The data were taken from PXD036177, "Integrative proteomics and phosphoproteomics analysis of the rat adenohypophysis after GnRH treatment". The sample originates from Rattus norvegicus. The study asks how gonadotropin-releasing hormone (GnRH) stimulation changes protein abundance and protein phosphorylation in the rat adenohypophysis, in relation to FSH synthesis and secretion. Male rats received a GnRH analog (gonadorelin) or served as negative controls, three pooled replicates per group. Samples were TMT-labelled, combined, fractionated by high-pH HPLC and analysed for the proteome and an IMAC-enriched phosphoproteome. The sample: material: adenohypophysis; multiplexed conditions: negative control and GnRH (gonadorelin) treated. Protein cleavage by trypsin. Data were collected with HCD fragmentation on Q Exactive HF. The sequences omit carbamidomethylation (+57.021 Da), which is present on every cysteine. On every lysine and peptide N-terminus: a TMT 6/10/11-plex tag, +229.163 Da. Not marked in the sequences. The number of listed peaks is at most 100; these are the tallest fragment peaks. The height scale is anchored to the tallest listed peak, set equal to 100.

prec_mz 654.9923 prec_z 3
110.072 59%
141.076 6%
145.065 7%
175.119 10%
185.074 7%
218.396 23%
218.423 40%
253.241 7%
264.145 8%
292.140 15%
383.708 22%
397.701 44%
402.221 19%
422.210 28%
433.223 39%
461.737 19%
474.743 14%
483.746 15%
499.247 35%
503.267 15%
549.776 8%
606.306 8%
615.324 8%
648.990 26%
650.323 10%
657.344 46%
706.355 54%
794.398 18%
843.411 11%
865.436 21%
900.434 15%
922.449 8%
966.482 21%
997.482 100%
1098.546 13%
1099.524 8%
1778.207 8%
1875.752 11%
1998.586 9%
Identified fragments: 997.482 (y11); 110.072 (imm. H); 706.355 (y8); 657.344 (b5); 397.701 (b6++); 433.223 (b7++); 499.247 (y11++); 422.210 (y9++); 648.990 (precursor-H2O+++); 865.436 (b7); 966.482 (b8); 402.221 (b2); 794.398 (b6); 483.746 (b8++); 292.140 (int. PGH); 503.267 (b3); 900.434 (y10); 474.743 (b8-H2O++); 1098.546 (y12); 843.411 (y9); 175.119 (y1); 549.776 (y12++)
Match: GDTPGHATPGHGGATSSAR
Confidence: 99%
Next best: nothing close
Modified residues: only the fixed ones
Precursor mass error: +2.2 ppm
Precursor neutral mass: 1961.955 Da
Residues whose order the peaks leave open: G1-D2, P4-G5, G12-A18